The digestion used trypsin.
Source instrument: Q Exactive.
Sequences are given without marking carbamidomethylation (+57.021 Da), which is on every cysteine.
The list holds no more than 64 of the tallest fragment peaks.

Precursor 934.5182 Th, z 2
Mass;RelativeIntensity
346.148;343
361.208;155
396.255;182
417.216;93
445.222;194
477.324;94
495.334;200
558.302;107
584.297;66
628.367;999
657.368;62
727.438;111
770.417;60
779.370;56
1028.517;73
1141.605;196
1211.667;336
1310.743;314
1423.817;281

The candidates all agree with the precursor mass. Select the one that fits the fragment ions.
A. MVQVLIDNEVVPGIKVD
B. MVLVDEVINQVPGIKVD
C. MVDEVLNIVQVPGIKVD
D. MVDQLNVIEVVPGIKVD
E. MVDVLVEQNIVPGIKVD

Answer: E

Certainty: almost certain
Peak annotations:
- 346.148: b3
- 361.208: y3
- 417.216: a4
- 445.222: b4
- 495.334: internal-PGIKV
- 558.302: b5
- 628.367: y6
- 657.368: b6
- 727.438: y7
- 1028.517: b9
- 1141.605: b10
- 1211.667: y11
- 1310.743: y12
- 1423.817: y13